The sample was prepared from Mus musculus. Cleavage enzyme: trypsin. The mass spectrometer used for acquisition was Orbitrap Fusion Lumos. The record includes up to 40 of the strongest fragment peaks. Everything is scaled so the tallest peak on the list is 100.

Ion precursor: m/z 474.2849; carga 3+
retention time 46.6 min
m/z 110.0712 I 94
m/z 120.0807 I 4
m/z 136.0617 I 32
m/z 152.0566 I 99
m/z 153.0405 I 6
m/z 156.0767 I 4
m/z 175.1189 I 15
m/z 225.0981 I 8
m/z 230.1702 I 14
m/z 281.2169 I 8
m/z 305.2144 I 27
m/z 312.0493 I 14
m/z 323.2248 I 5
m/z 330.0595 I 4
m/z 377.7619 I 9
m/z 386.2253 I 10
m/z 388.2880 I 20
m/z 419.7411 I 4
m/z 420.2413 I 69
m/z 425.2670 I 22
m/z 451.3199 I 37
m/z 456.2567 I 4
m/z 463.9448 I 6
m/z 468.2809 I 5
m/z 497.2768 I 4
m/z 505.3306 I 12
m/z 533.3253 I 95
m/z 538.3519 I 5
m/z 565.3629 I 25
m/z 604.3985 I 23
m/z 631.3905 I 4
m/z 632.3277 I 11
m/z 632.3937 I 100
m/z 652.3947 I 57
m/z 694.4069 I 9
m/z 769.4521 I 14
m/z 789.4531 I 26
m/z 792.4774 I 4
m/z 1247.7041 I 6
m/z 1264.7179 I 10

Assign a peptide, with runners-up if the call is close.
[+304.2071]-DLVHSNK[+304.2071]
ID confidence: firm, 99%

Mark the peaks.
110.0712 = immonium H, 225.0981 = internal-HS, 305.2144 = tag ion, 386.2253 = y(4)-H2O^2, 419.7411 = b(5)-H2O^2, 420.2413 = b(1), 451.3199 = y(1), 468.2809 = precursor-H2O^3, 505.3306 = a(2), 533.3253 = b(2), 565.3629 = y(2), 604.3985 = a(3), 632.3937 = b(3), 652.3947 = y(3), 769.4521 = b(4), 789.4531 = y(4)

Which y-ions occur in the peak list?
y1, y2, y3 and y4.